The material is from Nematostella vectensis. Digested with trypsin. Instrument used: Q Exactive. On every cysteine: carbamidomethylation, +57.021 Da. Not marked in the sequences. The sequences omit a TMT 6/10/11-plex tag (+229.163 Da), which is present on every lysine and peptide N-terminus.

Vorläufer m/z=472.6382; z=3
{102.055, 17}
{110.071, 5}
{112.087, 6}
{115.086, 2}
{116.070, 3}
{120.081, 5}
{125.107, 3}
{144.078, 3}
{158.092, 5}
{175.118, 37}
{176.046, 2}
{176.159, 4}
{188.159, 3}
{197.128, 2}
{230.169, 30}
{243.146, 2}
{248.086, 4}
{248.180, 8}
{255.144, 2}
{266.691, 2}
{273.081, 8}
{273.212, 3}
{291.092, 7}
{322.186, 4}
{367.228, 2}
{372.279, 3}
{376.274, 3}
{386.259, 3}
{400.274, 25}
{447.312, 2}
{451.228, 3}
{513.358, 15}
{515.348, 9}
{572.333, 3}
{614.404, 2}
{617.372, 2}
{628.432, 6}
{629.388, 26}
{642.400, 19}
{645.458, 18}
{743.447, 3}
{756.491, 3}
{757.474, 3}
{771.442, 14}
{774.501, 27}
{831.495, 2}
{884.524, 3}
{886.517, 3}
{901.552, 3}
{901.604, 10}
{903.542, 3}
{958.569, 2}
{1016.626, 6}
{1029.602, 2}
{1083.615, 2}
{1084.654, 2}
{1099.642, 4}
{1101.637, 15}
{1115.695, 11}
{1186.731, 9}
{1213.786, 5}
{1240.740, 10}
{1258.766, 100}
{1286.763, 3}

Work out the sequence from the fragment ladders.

For precursor m/z 472.6382 and charge 3+: neutral mass 1414.893 Da.

Start at 19.018 (water plus a proton) and follow the y series from the C-terminus:
y1 175.118: +156.100 = R
y3 645.458: +470.340 = a gap that may be K(+229.16) + L/I (this step gives no order)
y4 774.501: +129.043 = E
y5 903.542: +129.041 = E
y6 1016.626: +113.084 = L/I
y7 1115.695: +99.069 = V
From the final y ion to the whole peptide (MH+): 300.21 = A with the terminal +229.16

Starting from a proton (1.007), the b series reads from the N-terminus:
b2 400.274: +399.267 = a gap that may be A + V, or G + L/I, after taking off the terminal +229.16 (this step gives no order)
b3 513.358: +113.084 = L/I
b4 642.400: +129.042 = E
b5 771.442: +129.042 = E
b6 884.524: +113.082 = L/I
The last b ion falls 513.37 short of MH+ minus water, which corresponds to a gap that may be K(+229.16) + R (this step gives no order)

Between the cleavages of b 884.524 and y 175.118, by the precursor mass: 357.27 = K(+229.16)

matched_peptide = AVIEELKR; calculated_mass = 1414.891 Da. These steps cannot tell L from I.

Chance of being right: 99%
Interpreted peaks: 175.118 is y1; 230.169 is intact tag; 774.501 is y4; 400.274 is b2; 642.400 is b4; 645.458 is y3; 102.055 is E immonium; 513.358 is b3; 771.442 is b5; 1115.695 is y7; 515.348 is y2-NH3; 112.087 is R-NH3 immonium; 628.432 is y3-NH3; 1016.626 is y6; 158.092 is y1-NH3; 372.279 is a2; 273.212 is a1; 884.524 is b6; 743.447 is a5; 903.542 is y5; 757.474 is y4-NH3; 756.491 is y4-H2O; 886.517 is y5-NH3; 266.691 is y2++; 614.404 is a4